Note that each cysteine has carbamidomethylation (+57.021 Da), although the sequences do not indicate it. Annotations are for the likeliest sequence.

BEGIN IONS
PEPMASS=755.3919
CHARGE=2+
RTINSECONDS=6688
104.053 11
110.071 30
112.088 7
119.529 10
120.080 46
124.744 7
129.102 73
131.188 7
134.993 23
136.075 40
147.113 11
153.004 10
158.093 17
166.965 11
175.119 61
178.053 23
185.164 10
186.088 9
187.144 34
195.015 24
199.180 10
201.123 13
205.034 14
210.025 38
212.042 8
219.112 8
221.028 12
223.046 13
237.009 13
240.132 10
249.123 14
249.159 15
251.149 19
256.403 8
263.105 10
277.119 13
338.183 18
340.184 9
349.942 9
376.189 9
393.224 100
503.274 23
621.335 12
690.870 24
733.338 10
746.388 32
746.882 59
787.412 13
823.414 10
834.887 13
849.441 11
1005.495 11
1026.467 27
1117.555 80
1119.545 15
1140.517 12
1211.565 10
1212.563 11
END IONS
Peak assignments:
112.088,immonium R-NH3
120.080,immonium F
158.093,y1-NH3
175.119,y1
219.112,FA internal
249.123,a2
277.119,b2
376.189,b3
393.224,y3
503.274,y8++
621.335,y5
690.870,y11++
746.388,prec-H2O++
746.882,prec-NH3++
849.441,y7
1117.555,b9
Candidate sequences:
1) EFVEREVIDFAR | confident
Modifications: none | Calculated mass: 1508.7623 Da | Precursor mass error: +4.6 ppm | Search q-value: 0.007 | From protein: Large ribosomal subunit protein mL43 (MRPL43, Q8N983) | Position in protein: 45-56 | Order taken from the database: E6-V7, I8-D9, F10-A11

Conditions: Species in the dataset: Homo sapiens and Mus musculus. For digestion, trypsin was used. Data acquired on Q Exactive.